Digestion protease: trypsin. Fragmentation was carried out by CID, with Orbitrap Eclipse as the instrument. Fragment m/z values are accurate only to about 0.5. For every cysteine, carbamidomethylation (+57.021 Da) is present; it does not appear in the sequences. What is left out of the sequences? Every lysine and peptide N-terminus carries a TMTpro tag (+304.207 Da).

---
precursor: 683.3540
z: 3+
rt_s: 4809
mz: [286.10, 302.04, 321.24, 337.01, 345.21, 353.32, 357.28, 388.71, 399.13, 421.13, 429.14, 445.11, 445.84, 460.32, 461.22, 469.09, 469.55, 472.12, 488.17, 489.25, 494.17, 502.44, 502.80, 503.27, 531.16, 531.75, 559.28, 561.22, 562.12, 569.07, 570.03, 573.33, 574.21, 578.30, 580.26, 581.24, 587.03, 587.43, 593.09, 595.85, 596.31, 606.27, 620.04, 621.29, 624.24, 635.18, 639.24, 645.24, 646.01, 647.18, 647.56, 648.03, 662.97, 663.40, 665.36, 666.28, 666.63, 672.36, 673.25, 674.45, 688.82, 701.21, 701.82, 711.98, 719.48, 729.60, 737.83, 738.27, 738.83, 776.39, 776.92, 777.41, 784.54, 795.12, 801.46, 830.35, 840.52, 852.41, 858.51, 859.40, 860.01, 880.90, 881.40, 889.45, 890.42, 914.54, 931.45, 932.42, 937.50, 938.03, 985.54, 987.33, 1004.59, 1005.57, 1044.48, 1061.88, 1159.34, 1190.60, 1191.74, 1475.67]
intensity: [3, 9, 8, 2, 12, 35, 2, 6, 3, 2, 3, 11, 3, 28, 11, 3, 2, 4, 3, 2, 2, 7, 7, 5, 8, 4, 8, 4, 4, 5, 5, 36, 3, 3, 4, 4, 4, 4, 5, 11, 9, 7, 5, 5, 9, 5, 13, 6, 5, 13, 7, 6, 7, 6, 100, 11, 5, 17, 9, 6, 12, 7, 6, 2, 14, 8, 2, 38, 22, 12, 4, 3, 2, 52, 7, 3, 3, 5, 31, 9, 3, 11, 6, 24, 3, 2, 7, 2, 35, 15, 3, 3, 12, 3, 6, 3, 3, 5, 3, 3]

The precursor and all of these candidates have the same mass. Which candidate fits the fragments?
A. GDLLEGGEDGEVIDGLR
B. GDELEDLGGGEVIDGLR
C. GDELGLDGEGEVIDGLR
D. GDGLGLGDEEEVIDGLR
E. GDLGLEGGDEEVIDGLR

Answer: C, GDELGLDGEGEVIDGLR. Matching b and y ions: 14 for A, 12 for B, 21 for C, 11 for D and 14 for E.

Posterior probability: 99%
Explained peaks:
345.21 → y3
460.32 → y4
573.33 → y5
672.36 → y6
801.46 → y7
858.51 → y8
1044.48 → y10
580.26 → y11(2+)
665.36 → y13(2+)
606.27 → b3
719.48 → b4
776.39 → b5
889.45 → b6
1004.59 → b7
1190.60 → b9
595.85 → b9(2+)
624.24 → b10(2+)
688.82 → b11(2+)
1475.67 → b12
738.27 → b12(2+)
795.12 → b13(2+)
852.41 → b14(2+)
880.90 → b15(2+)
937.50 → b16(2+)
578.30 → a3
461.22 → y4 13C
574.21 → y5 13C
673.25 → y6 13C
859.40 → y8 13C
890.42 → b6 13C
1005.57 → b7 13C
1191.74 → b9 13C